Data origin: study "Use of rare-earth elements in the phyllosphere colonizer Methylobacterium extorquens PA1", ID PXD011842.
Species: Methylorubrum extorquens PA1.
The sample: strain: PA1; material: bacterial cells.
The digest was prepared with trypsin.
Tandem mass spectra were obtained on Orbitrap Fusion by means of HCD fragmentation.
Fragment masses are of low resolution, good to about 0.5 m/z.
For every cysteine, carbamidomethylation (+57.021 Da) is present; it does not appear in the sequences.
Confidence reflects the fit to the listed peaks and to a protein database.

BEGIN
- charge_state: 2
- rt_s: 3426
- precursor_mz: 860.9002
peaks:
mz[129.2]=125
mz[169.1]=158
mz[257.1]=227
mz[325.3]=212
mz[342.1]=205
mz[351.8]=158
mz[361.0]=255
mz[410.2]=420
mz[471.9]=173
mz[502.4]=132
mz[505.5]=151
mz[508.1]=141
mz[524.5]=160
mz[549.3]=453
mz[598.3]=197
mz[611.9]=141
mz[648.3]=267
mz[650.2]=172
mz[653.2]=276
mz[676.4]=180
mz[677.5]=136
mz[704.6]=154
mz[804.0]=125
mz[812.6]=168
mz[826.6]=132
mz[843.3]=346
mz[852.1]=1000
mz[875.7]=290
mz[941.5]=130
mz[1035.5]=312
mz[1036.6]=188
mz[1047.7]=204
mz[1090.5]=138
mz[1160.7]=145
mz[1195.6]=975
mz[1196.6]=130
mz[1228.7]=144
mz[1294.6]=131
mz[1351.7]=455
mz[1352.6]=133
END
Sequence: QAGIGVCCGGIVGMGER
Confidence in the match: 99%
Molecular formula: C68H117N23O23S3; Calculated mass: 1719.7855 Da; Explained intensity: 54%; Bonds covered: 9 of 16; Organism: Methylorubrum extorquens; Observed mass: 1719.786 Da
Assignments: y3 (361.0) | y5 (549.3) | y6 (648.3) | y9 (875.7) | y10 (1035.5) | y11 (1195.6) | y11^2+ (598.3) | y12 (1294.6) | y13 (1351.7) | y13^2+ (676.4) | b3 (257.1) | parent-18^2+ (852.1) | y10 iso1 (1036.6) | y11 iso1 (1196.6) | y13 iso1 (1352.6)